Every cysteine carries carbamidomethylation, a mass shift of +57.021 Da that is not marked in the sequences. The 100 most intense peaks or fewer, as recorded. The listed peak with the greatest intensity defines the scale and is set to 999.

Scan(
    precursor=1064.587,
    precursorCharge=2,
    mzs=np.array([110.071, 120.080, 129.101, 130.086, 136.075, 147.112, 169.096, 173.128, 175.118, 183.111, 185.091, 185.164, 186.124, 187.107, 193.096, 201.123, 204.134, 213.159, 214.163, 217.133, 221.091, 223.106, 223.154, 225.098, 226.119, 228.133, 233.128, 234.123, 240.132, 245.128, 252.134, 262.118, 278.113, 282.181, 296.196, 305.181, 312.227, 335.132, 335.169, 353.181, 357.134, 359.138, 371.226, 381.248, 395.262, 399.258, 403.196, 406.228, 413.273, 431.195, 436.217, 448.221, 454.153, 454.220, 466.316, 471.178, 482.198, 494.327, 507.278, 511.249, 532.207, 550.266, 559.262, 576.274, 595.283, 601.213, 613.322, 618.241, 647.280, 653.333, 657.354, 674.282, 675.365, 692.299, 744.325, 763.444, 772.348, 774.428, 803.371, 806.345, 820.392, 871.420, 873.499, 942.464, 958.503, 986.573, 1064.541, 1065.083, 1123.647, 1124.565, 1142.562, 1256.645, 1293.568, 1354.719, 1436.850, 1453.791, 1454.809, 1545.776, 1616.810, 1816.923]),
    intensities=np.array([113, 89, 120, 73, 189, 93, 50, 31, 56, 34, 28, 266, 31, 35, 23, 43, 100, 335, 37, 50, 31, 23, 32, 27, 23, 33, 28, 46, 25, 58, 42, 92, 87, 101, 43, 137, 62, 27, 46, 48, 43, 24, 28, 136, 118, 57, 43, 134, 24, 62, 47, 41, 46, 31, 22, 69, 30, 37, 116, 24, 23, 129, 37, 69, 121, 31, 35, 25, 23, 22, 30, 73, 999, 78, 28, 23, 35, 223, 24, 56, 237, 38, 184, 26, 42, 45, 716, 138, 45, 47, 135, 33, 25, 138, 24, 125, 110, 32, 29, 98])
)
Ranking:
1. LVVSLAGDYSHIVVPATTTGK - 0.99
Modifications: none | Calculated monoisotopic mass: 2127.1576 Da | Share of listed intensity explained: 54% | Order not shown by the fragments: L1-V2, G7-S10, P15-A16
Peak annotations:
147.112  y1
204.134  y2
305.181  y3
406.228  y4
507.278  y5
675.365  y7
774.428  y8
873.499  y9
986.573  y10
1123.647  y11
1545.776  y15
1616.810  y16
1816.923  y18
958.503  y19^2
213.159  b2
312.227  b3
399.258  b4
1142.562  b11
1354.719  b13
1453.791  b14
129.101  y1-H2O
130.086  y1-NH3
186.124  y2-H2O
187.107  y2-NH3
657.354  y7-H2O
381.248  b4-H2O
494.327  b5-H2O
1124.565  b11-H2O
185.164  a2
169.096  internal PA
173.128  internal SL-CO
183.111  internal SL-H2O
201.123  internal SL
225.098  internal SH
296.196  internal VVP
371.226  internal VSLA
110.071  imm(H)
136.075  imm(Y)
214.163  b2 isotope

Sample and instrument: Protease used: trypsin. Mass spectrometer: Q Exactive. Processing: isotope clusters collapsed and converted to charge 1; other peaks left as measured.